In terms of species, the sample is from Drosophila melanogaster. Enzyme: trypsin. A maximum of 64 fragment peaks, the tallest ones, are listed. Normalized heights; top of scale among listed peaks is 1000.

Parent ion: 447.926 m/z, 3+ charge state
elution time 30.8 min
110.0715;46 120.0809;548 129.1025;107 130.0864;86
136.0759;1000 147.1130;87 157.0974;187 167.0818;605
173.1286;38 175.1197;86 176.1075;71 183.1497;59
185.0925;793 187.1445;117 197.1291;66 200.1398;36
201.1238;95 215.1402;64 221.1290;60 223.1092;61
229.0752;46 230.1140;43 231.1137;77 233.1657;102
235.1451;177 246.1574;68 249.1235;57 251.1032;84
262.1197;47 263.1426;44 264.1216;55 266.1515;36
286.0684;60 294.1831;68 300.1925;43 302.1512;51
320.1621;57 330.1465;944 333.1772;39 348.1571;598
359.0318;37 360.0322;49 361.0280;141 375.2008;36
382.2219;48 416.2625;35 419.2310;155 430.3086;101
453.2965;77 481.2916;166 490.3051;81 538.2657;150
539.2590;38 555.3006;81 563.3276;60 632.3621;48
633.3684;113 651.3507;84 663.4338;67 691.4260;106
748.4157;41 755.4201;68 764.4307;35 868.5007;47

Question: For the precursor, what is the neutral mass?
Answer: The calculation (m/z − 1.00728) × 3 returns 1340.756 Da.

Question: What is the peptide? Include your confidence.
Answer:
1) RPAGVPLIYEAR - 99%

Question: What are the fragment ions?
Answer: immonium Y at 136.0759, b5 at 481.2916, y4 at 538.2657, b7 at 691.4260, y1 at 175.1197, y5 at 651.3507, a5 at 453.2965, y2 at 246.1574, a7 at 663.4338, b4 at 382.2219, y3 at 375.2008, y6 at 764.4307